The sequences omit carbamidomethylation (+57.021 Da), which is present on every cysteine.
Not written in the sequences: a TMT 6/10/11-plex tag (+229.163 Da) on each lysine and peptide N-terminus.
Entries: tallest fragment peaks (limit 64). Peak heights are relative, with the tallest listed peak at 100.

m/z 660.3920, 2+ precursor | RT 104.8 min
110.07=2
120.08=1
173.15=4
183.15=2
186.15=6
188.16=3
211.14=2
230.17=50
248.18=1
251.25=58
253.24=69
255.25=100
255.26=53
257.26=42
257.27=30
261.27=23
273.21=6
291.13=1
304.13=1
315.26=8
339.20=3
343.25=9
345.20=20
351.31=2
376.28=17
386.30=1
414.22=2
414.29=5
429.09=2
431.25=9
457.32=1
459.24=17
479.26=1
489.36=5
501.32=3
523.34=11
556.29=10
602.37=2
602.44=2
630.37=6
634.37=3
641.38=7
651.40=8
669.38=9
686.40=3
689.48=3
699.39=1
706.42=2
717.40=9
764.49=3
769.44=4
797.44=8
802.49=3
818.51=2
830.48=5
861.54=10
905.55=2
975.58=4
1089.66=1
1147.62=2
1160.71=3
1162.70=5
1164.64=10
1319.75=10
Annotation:
  120.08 imm F
  230.17 cleaved tag
  345.20 b1
  376.28 y1
  431.25 a2
  459.24 b2
  523.34 y2
  556.29 b3
  634.37 y3-NH3
  641.38 a4
  651.40 y3
  669.38 b4
  764.49 y4
  769.44 a5
  797.44 b5
  861.54 y5
  975.58 y6
Assignment: DNPLQFK (very strong, 99%)
Mods: only the fixed ones
Theoretical neutral mass: 1318.7651 Da
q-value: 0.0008
Protein match: Ezrin b (A0A3Q2DNY9)
Taxon: Cyprinodon variegatus
Neutral mass: 1318.769 Da

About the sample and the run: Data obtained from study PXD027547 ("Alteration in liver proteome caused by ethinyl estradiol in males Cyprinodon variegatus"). Species of origin: Cyprinodon variegatus. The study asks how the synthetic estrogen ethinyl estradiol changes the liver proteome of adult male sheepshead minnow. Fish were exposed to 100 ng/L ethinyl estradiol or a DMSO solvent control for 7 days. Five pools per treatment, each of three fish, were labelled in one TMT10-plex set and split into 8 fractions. The sample: run type: fraction series; material: liver; sex: male; TMT mix: 5 ethinyl estradiol 100 ng/L pools and 5 solvent control (DMSO) pools; time: 7 days exposure. Cleaved with trypsin. What were the spectra measured on? LTQ Orbitrap Elite.